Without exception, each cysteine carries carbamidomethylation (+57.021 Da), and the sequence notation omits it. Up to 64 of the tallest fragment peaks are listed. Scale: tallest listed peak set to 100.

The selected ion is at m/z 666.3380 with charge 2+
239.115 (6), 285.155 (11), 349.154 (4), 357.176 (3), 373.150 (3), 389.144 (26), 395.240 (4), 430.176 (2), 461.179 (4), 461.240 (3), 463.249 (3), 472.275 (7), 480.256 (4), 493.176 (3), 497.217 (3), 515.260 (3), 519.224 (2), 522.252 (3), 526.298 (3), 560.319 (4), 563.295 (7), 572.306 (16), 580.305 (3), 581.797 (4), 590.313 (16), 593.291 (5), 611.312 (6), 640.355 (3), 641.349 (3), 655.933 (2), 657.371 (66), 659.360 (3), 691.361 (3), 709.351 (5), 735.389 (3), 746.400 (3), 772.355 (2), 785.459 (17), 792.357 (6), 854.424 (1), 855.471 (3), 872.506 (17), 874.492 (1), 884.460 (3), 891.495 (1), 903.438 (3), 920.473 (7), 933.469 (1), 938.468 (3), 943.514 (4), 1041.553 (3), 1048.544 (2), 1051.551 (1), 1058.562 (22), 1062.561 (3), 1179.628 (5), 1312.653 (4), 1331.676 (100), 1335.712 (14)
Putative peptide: SWDASKPVTNAR (prob. 0.99)
Chemical formula: C57H90N18O19
Backbone bonds with an ion: 7 of 11
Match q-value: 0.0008
Protein: Filamin-A (FLNA, P21333)
Taxon: Homo sapiens
Neutral mass: 1330.661 Da
Specificity: one end was not made by the enzyme
Interpreted peaks:
461.240,y4
560.319,y5
657.371,y6
785.459,y7
872.506,y8
943.514,y9
472.275,y9^2
1058.562,y10
389.144,b3
772.355,b7
855.471,y8-NH3
1041.553,y10-NH3
1331.676,precursor
373.150,internal WDA

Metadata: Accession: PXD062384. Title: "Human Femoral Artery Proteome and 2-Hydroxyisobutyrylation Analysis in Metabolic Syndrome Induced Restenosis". The sample was taken from Homo sapiens. The proteins had been digested by trypsin. Instrument of acquisition: timsTOF Pro. Fragments with a clear isotope pattern were recalculated as singly charged ions.